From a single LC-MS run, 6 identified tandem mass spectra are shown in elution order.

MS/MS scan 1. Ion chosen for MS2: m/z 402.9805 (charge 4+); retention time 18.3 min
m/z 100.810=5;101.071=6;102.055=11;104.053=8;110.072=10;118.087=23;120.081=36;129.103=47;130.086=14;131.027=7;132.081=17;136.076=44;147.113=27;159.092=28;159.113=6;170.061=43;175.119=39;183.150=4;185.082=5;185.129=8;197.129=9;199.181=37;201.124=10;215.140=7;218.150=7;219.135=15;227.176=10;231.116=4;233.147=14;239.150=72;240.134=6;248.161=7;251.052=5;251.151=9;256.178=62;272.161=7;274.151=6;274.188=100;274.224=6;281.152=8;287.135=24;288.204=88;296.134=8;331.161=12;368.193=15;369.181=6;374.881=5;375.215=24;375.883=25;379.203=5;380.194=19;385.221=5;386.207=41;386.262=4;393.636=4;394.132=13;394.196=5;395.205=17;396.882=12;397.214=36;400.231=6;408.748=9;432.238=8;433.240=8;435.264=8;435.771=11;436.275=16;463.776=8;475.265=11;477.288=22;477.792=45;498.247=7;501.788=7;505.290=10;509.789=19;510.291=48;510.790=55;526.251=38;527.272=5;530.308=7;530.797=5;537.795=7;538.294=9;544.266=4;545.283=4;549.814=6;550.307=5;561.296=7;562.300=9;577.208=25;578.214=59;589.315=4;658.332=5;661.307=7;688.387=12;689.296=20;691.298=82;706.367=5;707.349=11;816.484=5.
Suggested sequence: IHELGGSVKVEELAK
Posterior probability: 90%
Not ruled out: -
Modified residues: none; Mass error: +2.9 ppm; Intensity explained: 17%; Backbone bonds with an ion: 8 of 14
Assigned peaks: immonium E at 102.055; immonium H at 110.072; y1-H2O at 129.103; y1-NH3 at 130.086; y1 at 147.113; y2-NH3 at 201.124; y2 at 218.150; b2 at 251.151; b3 at 380.194; b8^2 at 397.214; y7-NH3^2 at 400.231; y7^2 at 408.748; b4-H2O at 475.265; b10^2 at 510.790; y10^2 at 530.308; y11-H2O^2 at 549.814; b5 at 550.307; y5 at 589.315; y6 at 688.387; y7 at 816.484

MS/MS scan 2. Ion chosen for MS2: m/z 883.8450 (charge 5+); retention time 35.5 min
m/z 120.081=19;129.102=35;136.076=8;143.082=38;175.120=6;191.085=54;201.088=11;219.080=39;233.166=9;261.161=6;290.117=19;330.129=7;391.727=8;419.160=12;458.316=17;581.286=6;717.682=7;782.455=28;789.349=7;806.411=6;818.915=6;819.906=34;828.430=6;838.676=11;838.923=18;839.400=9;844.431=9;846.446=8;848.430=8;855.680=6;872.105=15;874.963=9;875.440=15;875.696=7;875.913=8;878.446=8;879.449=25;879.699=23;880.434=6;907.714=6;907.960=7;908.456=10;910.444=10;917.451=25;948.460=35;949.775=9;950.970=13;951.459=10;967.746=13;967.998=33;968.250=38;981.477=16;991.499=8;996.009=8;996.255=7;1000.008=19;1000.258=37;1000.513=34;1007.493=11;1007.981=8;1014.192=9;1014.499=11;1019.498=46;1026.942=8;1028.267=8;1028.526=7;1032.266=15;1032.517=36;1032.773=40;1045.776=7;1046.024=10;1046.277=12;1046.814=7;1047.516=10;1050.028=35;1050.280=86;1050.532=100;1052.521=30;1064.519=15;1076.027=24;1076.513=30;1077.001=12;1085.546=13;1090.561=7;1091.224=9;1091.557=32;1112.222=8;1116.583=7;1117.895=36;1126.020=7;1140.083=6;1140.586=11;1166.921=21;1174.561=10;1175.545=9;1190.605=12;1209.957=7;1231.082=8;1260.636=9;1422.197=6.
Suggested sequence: SMAEEGALKFPVVNVNDAYTKHLFDNRYGTGQSAMDGIIR
Posterior probability: 99%
Not ruled out: -
Modified residues: none; Mass error: +9.3 ppm; Intensity explained: 36%; Backbone bonds with an ion: 23 of 39
Assigned peaks: immonium F at 120.081; immonium Y at 136.076; y1 at 175.120; a2 at 191.085; b2 at 219.080; b3 at 290.117; int. AEE at 330.129; b4 at 419.160; y4 at 458.316; b11^2 at 581.286; y19^3 at 717.682; b8 at 789.349; y15^2 at 819.906; y8-H2O at 844.431; y22^3 at 848.430; y23^3 at 872.105; prec-NH3^5 at 880.434; y24^3 at 910.444; b9 at 917.451; y25^3 at 948.460; y17^2 at 950.970; y26^3 at 981.477; y18^2 at 1007.493; y27^3 at 1019.498; y10 at 1047.516; y28^3 at 1052.521; b10 at 1064.519; y19^2 at 1076.027; y29^3 at 1085.546; y30^3 at 1117.895; y20^2 at 1140.083; y20^2 M+1 at 1140.586; y31^3 at 1166.921; y21^2 at 1190.605; b12 at 1260.636; y25^2 at 1422.197

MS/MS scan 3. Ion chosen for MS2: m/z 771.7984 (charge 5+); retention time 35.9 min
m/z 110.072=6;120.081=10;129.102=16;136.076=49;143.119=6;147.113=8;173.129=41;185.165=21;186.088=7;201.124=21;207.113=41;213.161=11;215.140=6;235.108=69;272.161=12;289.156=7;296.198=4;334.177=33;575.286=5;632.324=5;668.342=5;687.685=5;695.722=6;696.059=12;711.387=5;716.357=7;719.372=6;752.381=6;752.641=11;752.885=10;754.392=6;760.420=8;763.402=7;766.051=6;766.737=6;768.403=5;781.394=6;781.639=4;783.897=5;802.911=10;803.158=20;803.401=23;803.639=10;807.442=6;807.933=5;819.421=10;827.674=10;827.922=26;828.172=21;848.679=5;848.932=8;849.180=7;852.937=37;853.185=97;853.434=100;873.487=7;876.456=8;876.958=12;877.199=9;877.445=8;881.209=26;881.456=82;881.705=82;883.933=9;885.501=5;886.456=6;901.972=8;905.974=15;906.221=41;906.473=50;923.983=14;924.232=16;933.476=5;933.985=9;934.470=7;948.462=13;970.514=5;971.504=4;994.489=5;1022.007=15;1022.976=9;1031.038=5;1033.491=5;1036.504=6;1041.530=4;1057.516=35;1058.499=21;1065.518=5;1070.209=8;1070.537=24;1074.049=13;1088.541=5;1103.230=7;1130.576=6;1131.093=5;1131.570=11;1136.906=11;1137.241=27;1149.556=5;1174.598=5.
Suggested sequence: YAVITVSDSRFNEIISGHDITDKSGEFLKDELGAK
Posterior probability: 90%
Not ruled out: -
Modified residues: none; Mass error: +4.7 ppm; Intensity explained: 27%; Backbone bonds with an ion: 14 of 34
Assigned peaks: immonium H at 110.072; immonium F at 120.081; y1-H2O at 129.102; immonium Y at 136.076; y1 at 147.113; y2-NH3 at 201.124; a2 at 207.113; b2 at 235.108; b3 at 334.177; y6 at 632.324; y18^3 at 668.342; y13^2 at 711.387; y20^3 at 716.357; y7 at 760.420; prec-NH3^5 at 768.403; y15^2 at 819.421; y17^2 at 933.476; y17^2 M+1 at 933.985; y19-NH3^2 at 1022.007; y20-NH3^2 at 1065.518; y29^3 at 1070.209; y29^3 M+1 at 1070.537; y20^2 at 1074.049; y30^3 at 1103.230; y21^2 at 1130.576; y31^3 at 1136.906; y31^3 M+1 at 1137.241; y32^3 at 1174.598

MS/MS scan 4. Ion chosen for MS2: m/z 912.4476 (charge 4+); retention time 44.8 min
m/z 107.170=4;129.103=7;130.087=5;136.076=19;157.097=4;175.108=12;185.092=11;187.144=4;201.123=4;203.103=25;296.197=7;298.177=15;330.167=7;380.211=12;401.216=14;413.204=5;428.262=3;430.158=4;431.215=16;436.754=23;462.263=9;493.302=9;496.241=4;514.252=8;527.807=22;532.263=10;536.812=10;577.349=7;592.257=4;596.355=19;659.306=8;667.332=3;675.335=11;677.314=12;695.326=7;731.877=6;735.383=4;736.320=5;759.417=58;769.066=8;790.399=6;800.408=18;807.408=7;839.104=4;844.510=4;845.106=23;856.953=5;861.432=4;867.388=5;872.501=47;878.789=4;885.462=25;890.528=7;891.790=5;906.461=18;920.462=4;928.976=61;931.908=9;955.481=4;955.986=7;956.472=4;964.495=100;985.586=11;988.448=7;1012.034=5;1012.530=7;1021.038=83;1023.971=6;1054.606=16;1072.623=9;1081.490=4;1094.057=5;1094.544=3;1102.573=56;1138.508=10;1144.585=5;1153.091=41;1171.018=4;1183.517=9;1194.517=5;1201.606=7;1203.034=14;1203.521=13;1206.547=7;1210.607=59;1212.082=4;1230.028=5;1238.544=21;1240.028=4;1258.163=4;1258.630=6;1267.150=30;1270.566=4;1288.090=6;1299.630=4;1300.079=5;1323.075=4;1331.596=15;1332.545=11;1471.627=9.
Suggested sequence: RVTAPAYLISVAENDAIEYVSNSPM[Oxidation]ASENHPER
Posterior probability: 99%
Not ruled out: -
Modified residues: oxidation on M25; Mass error: +6.7 ppm; Intensity explained: 34%; Backbone bonds with an ion: 18 of 32
Assigned peaks: immonium Y at 136.076; b7^2 at 380.211; y3 at 401.216; b4 at 428.262; int. AEND at 430.158; b8^2 at 436.754; b9^2 at 493.302; b10-H2O^2 at 527.807; b10^2 at 536.812; b11-H2O^2 at 577.349; y10^2 at 592.257; b6 at 596.355; y17^3 at 659.306; y13^2 at 736.320; b7 at 759.417; a8 at 844.510; y15^2 at 867.388; b8 at 872.501; y16^2 at 931.908; b9 at 985.586; y17^2 at 988.448; y18^2 at 1023.971; b10-H2O at 1054.606; b10 at 1072.623; y19^2 at 1081.490; y20^2 at 1138.508; y10 at 1183.517; y21-NH3^2 at 1194.517; y21^2 at 1203.034; y22-CH4SO^2 at 1206.547; y22-NH3^2 at 1230.028; y22^2 at 1238.544; y11 at 1270.566; y23^2 at 1288.090; y24-NH3^2 at 1323.075; y24^2 at 1331.596; y13 at 1471.627

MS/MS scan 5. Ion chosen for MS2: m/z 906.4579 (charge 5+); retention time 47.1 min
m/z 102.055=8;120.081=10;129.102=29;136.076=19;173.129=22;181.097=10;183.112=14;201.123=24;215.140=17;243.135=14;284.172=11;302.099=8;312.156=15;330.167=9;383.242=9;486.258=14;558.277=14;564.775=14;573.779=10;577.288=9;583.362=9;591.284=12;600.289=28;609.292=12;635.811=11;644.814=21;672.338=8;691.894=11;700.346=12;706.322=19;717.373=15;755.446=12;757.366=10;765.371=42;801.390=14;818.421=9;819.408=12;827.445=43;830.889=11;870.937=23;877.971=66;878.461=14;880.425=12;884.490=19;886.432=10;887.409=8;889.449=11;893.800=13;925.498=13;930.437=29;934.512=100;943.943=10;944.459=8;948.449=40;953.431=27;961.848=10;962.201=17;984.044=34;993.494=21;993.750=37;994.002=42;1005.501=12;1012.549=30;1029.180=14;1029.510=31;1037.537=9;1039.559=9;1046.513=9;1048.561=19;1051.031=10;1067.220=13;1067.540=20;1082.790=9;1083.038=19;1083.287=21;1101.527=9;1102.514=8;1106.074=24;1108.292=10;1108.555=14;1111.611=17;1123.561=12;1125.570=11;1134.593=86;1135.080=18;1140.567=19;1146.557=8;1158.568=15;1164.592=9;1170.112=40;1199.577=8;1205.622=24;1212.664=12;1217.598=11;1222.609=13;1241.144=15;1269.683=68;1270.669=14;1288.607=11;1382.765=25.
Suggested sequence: VTELDPKQQAGYLADEDVLKIESVLEDPATHGIPSWM[Oxidation]FNR
Posterior probability: 90%
Not ruled out: -
Modified residues: oxidation on M37; Mass error: +5.8 ppm; Intensity explained: 21%; Backbone bonds with an ion: 13 of 39
Assigned peaks: immonium E at 102.055; immonium F at 120.081; immonium Y at 136.076; a2 at 173.129; b2-H2O at 183.112; b2 at 201.123; b3-H2O at 312.156; b3 at 330.167; b5 at 558.277; y13^2 at 765.371; b22^3 at 819.408; b16-H2O^2 at 870.937; y15^2 at 887.409; y16^2 at 943.943; y7 at 953.431; y17^2 at 993.494; y17^2 M+1 at 994.002; y26^3 at 1005.501; y27^3 at 1029.180; y27^3 M+1 at 1029.510; b9 at 1039.559; y19^2 at 1101.527

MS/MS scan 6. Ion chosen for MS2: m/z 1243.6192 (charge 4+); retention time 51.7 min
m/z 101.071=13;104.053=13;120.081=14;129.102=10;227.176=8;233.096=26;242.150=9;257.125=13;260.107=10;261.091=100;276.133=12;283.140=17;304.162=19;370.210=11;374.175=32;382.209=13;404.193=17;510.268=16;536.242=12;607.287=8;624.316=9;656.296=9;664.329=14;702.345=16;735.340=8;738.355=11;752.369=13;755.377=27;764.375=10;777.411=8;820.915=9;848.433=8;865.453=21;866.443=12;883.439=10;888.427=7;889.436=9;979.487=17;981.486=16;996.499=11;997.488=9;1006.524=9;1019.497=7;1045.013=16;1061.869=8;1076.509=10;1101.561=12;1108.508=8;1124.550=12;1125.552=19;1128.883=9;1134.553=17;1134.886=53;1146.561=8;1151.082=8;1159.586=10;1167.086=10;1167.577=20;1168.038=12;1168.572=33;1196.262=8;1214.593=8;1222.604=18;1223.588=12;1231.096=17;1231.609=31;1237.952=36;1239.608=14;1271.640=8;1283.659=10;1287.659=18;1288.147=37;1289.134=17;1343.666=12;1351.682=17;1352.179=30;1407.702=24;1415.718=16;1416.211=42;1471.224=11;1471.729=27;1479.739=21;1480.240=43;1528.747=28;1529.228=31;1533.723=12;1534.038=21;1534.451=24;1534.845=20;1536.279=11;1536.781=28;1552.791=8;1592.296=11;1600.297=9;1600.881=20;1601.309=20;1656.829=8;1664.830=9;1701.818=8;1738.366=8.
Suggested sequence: MELPANVQNQLMQFQQLQQQLQMIMYQKQQFETQLKEMEK
Posterior probability: 99%
Not ruled out: -
Modified residues: none; Mass error: +4.3 ppm; Intensity explained: 49%; Backbone bonds with an ion: 22 of 39
Assigned peaks: immonium Q at 101.071; immonium M at 104.053; immonium F at 120.081; y1-H2O at 129.102; a2 at 233.096; y4-NH3^2 at 260.107; b2 at 261.091; int. PAN at 283.140; int. QQL at 370.210; b3 at 374.175; int. PANV at 382.209; int. QFQ at 404.193; int. PANVQ at 510.268; y4 at 536.242; int. PANVQN at 624.316; b6 at 656.296; y5 at 664.329; b7-NH3 at 738.355; b7 at 755.377; y6 at 777.411; b8 at 883.439; y14-NH3^2 at 889.436; y15^2 at 979.487; b9 at 997.488; y8 at 1006.524; y16^2 at 1045.013; y17^2 at 1101.561; b10-NH3 at 1108.508; b10 at 1125.552; y18^2 at 1167.086; y19-NH3^2 at 1222.604; y19^2 at 1231.096; y20^2 at 1287.659; y21^2 at 1351.682; y21^2 M+1 at 1352.179; y22^2 at 1415.718; y22^2 M+1 at 1416.211; y23-NH3^2 at 1471.224; y23-NH3^2 M+1 at 1471.729; y23^2 at 1479.739; y23^2 M+1 at 1480.240; y24^2 at 1536.279; y24^2 M+1 at 1536.781; y25^2 at 1600.297

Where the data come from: The study covers Nitratidesulfovibrio vulgaris str. Hildenborough and Methanococcus maripaludis S2. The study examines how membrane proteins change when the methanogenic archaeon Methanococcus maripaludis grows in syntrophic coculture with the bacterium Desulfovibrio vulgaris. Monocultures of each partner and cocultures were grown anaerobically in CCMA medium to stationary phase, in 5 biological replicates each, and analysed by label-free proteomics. Conditions of this sample: treatment: monoculture; material: whole cells; medium: CCMA medium, anaerobic, 37 °C; time: stationary phase. Cleaved with trypsin. The instrument was Orbitrap Exploris 480, and the fragmentation method was HCD.